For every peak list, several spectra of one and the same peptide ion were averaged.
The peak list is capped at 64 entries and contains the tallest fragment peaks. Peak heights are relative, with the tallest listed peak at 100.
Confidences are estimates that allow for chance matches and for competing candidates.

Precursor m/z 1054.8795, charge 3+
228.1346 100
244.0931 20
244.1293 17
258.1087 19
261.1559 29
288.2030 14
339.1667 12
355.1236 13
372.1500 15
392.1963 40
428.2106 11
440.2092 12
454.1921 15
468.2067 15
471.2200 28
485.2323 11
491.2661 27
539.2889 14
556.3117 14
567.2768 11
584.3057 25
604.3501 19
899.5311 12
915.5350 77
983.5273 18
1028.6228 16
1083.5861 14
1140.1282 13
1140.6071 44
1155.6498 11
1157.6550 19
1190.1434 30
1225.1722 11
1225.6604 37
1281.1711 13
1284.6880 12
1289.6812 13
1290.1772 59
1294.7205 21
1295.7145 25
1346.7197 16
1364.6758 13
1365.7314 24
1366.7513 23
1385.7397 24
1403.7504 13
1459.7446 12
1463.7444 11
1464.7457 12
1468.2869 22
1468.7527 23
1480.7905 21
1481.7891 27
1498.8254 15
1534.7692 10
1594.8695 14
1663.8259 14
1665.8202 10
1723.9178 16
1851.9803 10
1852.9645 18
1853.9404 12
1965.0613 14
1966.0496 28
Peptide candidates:
1. VQENIEAVN[Deamidated]TVLEEIDAHEIPTLLVMNK, secure
Modifications: deamidation on N9; Theoretical neutral mass: 3161.6166 Da; Explained intensity: 77%; From protein: GTPase HflX (hflX, P25519); Residues: 291-318
Peak annotations:
| m/z | ion |
|---|---|
| 228.13 | b2 |
| 915.54 | y8 |
| 1290.18 | y23++ |
| 1140.61 | y20++ |
| 392.20 | y3 |
| 1225.66 | y22++ |
| 1190.14 | y21++ |
| 261.16 | y2 |
| 471.22 | b4 |
| 1966.05 | y17 M+1 |
| 1481.79 | y13 M+1 |
| 491.27 | y4 |
| 584.31 | b5 |
| 1295.71 | y11 M+1 |
| 1365.73 | y12 |
| 1366.75 | y12 M+1 |
| 1468.29 | y26++ |
| 1480.79 | y13 |
| 1294.72 | y11 |
| 244.09 | int(EN) |
| 258.11 | int(QE) |
| 604.35 | y5 |
| 1157.66 | y10 |
| 1852.96 | y16 M+1 |
| 244.13 | y2-NH3 |
| 1346.72 | y24++ |
| 1028.62 | y9 |
| 372.15 | int(QEN) |
| 454.19 | b4-NH3 |
| 1965.06 | y17 |
| 556.31 | a5 |
| 1403.75 | y25++ |
| 1281.17 | y23-H2O++ |
| 339.17 | b3-H2O |
| 1853.94 | y16 M+2 |
| 1459.74 | y26-NH3++ |
| 1464.75 | y13-NH3 M+1 |
| 1463.74 | y13-NH3 |
| 567.28 | b5-NH3 |
| 485.23 | int(QENI) |
| 428.21 | int(NIEA) |
| 1665.82 | b15-NH3 |
| 1851.98 | y16 |

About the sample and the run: organism=Escherichia coli. For these spectra the fragmentation method was HCD.